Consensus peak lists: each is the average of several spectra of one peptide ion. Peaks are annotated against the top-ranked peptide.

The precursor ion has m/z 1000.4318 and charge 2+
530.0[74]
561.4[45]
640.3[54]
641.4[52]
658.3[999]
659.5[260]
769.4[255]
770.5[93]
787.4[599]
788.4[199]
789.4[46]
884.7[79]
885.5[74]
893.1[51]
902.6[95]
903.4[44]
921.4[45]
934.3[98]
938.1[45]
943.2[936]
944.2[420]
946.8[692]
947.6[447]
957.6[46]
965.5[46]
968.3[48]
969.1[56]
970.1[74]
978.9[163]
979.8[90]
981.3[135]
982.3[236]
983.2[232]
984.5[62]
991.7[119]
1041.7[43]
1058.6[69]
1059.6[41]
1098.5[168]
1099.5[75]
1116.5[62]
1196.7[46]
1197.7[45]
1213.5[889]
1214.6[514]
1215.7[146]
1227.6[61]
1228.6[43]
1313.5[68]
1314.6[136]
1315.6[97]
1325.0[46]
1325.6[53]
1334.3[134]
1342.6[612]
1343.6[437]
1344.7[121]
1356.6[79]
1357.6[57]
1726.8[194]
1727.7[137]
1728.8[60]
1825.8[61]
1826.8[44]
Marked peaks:
* 1116.5 = y9
* 1213.5 = y10
* 1342.6 = y11
* 658.3 = b6
* 787.4 = b7
* 1825.8 = b16
* 1098.5 = y9-18
* 1325.6 = y11-17
* 640.3 = b6-18
* 769.4 = b7-18
* 1356.6 = b12-18
* 991.7 = p-18(2+)
* 770.5 = b7-18 M+1
* 788.4 = b7 M+1
* 1214.6 = y10 M+1
* 1343.6 = y11 M+1
* 1826.8 = b16 M+1
What it could be:
#1 AAEEEQEPSC(cam)WGSHLNR, very likely, 90%
PTMs: carbamidomethylation on C10
Calculated mass: 1998.8490 Da

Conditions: Species: Rattus norvegicus. Spectra were acquired by CID fragmentation. Expect fragment mass errors of up to 0.5 m/z.